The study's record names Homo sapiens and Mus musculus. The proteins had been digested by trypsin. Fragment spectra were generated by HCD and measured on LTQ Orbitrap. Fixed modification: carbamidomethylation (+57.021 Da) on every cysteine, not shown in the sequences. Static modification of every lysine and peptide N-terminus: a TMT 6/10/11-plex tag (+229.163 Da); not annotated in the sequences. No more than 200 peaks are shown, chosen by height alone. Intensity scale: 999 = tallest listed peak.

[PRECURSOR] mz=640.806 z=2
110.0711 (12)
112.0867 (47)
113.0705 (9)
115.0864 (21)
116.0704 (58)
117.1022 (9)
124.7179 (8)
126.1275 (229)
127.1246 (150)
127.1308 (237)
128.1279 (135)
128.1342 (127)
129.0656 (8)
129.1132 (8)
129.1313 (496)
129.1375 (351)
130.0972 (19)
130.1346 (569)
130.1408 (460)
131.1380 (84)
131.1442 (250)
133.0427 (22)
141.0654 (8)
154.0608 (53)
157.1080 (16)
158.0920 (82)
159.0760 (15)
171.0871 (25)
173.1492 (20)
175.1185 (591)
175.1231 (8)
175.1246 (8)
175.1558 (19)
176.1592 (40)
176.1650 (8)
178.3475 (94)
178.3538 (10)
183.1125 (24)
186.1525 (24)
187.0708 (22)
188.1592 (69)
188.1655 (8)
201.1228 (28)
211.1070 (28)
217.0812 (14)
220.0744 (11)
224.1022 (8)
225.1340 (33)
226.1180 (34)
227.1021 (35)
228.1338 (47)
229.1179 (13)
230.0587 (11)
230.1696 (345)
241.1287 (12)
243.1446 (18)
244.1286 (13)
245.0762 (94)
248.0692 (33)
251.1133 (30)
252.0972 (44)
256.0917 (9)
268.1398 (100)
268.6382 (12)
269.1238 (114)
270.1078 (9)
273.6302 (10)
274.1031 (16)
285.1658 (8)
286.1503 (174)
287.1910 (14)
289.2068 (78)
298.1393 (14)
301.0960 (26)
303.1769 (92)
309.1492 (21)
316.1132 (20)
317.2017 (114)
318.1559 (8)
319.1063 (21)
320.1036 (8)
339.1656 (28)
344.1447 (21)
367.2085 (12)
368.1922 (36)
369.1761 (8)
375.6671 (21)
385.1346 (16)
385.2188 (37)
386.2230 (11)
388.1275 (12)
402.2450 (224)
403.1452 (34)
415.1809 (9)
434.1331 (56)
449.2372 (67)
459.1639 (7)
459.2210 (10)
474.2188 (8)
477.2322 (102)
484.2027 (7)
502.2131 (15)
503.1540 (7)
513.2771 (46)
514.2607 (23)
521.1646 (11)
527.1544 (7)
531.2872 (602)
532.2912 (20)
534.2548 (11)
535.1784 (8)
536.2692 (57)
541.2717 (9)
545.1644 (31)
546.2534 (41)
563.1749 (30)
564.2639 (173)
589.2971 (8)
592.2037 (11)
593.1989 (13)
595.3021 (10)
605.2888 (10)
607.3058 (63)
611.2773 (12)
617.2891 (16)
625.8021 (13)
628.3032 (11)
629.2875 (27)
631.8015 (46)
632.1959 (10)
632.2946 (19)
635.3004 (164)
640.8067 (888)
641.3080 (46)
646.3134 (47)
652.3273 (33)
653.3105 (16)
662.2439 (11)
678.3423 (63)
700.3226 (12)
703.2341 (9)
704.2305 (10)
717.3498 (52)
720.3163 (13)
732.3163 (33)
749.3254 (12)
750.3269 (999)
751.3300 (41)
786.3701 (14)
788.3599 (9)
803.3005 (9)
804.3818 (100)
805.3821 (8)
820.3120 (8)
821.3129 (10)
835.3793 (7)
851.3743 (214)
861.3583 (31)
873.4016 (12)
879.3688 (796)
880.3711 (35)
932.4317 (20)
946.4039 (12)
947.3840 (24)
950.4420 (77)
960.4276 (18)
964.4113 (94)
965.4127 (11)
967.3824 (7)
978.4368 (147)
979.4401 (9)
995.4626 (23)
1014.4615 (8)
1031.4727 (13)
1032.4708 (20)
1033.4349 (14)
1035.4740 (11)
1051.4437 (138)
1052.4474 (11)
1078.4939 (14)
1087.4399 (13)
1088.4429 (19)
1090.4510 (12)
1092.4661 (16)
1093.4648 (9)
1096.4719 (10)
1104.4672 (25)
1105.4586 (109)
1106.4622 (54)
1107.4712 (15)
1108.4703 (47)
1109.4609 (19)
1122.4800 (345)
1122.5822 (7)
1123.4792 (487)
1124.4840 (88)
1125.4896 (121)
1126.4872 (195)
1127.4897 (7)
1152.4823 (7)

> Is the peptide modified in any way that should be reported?
Modifications to report: none.

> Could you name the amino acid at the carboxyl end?
Arginine, symbol R.

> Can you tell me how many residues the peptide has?
Residues: 9.

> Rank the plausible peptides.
{"SCSADEVQR": "very strong"}

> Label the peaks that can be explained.
b(5) 750.3269 | prec++ 640.8067 | b(6) 879.3688 | y(4) 531.2872 | y(1) 175.1185 | reporter ion 130.1346 | reporter ion 129.1313 | reporter ion 130.1408 | reporter ion 129.1375 | intact tag 230.1696 | reporter ion 131.1442 | reporter ion 127.1308 | reporter ion 126.1275 | y(3) 402.2450 | a(6) 851.3743 | y(2)-NH3 286.1503 | b(3) 564.2639 | b(4) 635.3004 | reporter ion 127.1246 | b(7) 978.4368 | reporter ion 128.1279 | reporter ion 128.1342 | b(1) 317.2017 | b(2) 477.2322 | y(7) 804.3818 | DE internal 245.0762 | y(8) 964.4113 | y(2) 303.1769 | reporter ion 131.1380 | y(1)-NH3 158.0920 | a(1) 289.2068 | a(7) 950.4420 | a(2) 449.2372 | a(4) 607.3058 | a(3) 536.2692 | CSAD internal 434.1331 | y(6) 717.3498 | y(5) 646.3134 | VQ internal 228.1338 | R-NH3 immonium 112.0867 | prec++ isotope 641.3080 | prec-H2O++ 631.8015 | y(4)-H2O 513.2771 | b(5) isotope 751.3300 | b(3)-H2O 546.2534 | y(3)-NH3 385.2188 | b(6) isotope 880.3711 | SADE internal 403.1452 | CS internal 248.0692 | b(5)-H2O 732.3163 | b(6)-H2O 861.3583 | EV-H2O internal 211.1070 | EV-CO internal 201.1228 | y(5)-NH3 629.2875 | CSA-H2O internal 301.0960 | y(8)-NH3 947.3840 | y(4)-NH3 514.2607 | AD internal 187.0708 | C(cam) immonium 133.0427 | DEV internal 344.1447 | CSA internal 319.1063 | ADE internal 316.1132 | y(4) isotope 532.2912 | prec-NH3++ 632.2946 | b(7)-H2O 960.4276 | SAD internal 274.1031 | y(1)-H2O 157.1080 | b(4)-H2O 617.2891 | SA internal 159.0760 | DE-CO internal 217.0812 | y(7)-H2O 786.3701 | EV internal 229.1179 | y(8)-H2O 946.4039 | y(6)-NH3 700.3226 | y(5)-H2O 628.3032 | CS-H2O internal 230.0587 | CS-CO internal 220.0744 | y(8) isotope 965.4127 | y(3)-NH3 isotope 386.2230 | b(2)-H2O 459.2210 | ADEV internal 415.1809 | b(7) isotope 979.4401 | SAD-H2O internal 256.0917 | y(2)-H2O 285.1658 | y(7) isotope 805.3821 | R immonium 129.1132 | SA-H2O internal 141.0654

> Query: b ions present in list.
b1, b2, b3, b4, b5, b6 and b7.

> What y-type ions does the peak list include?
y1, y2, y3, y4, y5, y6, y7 and y8.

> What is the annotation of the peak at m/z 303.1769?
Peak m/z 303.1769 -> y(2): the last 2 residues (QR), charge 1+.

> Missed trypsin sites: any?
No missed sites.